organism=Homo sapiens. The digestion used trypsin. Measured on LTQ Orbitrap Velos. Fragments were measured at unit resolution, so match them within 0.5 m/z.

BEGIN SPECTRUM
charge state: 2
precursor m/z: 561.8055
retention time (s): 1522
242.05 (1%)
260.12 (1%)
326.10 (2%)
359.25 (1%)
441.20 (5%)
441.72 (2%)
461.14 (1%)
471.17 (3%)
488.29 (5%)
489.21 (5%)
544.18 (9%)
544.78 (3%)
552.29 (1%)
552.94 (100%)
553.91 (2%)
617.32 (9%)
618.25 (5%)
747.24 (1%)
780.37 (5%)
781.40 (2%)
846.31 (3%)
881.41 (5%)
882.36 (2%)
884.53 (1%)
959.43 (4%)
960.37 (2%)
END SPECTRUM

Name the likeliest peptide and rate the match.
QLTYEEVLK
Probability correct: 0.99
Could also be: none in contention

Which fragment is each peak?
  552.94 p-H2O^2
  617.32 y5
  881.41 y7
  441.20 y7^2
  780.37 y6
  959.43 b8-NH3
  471.17 y4-NH3
  846.31 b7-NH3
  326.10 b3-NH3
  882.36 y7+i
  960.37 b8-NH3+i
  781.40 y6+i
  747.24 b6-NH3
  359.25 y3
  260.12 y2

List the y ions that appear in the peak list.
y2, y3, y5, y6 and y7.